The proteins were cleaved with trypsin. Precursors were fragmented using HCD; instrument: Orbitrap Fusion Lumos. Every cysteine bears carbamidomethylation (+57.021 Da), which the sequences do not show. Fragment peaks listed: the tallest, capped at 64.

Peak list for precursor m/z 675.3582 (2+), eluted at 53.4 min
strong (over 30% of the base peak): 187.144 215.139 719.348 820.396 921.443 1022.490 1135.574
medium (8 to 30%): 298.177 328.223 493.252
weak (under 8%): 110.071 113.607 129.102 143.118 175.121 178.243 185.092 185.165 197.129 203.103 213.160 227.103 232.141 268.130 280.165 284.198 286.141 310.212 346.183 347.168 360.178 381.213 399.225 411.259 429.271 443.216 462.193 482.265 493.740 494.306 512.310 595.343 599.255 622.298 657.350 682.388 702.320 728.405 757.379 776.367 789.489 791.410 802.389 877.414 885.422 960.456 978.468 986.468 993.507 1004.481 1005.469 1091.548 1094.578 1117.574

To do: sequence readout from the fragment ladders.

The precursor ion (m/z 675.3582, charge 2+) has a neutral mass of 1348.702 Da.

y ladder as read from the C-terminus, with water plus a proton (19.018) as the base:
y1 175.121: +156.103 = R
y2 232.141: +57.020 = G
y3 346.183: +114.042 = N
y4 493.252: +147.069 = F
y5 622.298: +129.046 = E
y6 719.348: +97.050 = P
y7 820.396: +101.048 = T
y8 921.443: +101.047 = T
y9 1022.490: +101.047 = T
y10 1135.574: +113.084 = L/I
From the last y ion to the intact peptide (MH+): 214.14 = a mass that would fit L/I + T

b ions: N-terminus first, starting mass one proton (1.007):
b2 215.139: +214.132 = a mass that would fit L/I + T
b3 328.223: +113.084 = L/I
b4 429.271: +101.048 = T

From these steps alone: [gap 214.132]LTTTPEFNGR. Any L could be I.

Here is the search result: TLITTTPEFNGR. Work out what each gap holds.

TL weighs 214.132, for the gap of 214.132.
Its calculated mass is 1348.699 Da, and the precursor gives 1348.702.

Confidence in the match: high, 99%
Explained peaks: [(1022.490, "y9"), (719.348, "y6"), (187.144, "a2"), (215.139, "b2"), (921.443, "y8"), (1135.574, "y10"), (820.396, "y7"), (493.252, "y4"), (328.223, "b3"), (232.141, "y2"), (360.178, "y6(2+)"), (185.092, "int TT-H2O"), (702.320, "y6-NH3"), (429.271, "b4"), (175.121, "y1"), (411.259, "b4-H2O"), (197.129, "b2-H2O"), (622.298, "y5"), (1004.481, "y9-H2O"), (802.389, "y7-H2O"), (1117.574, "y10-H2O"), (512.310, "b5-H2O"), (310.212, "b3-H2O"), (346.183, "y3"), (1005.469, "y9-NH3"), (227.103, "int PE"), (203.103, "int TT")]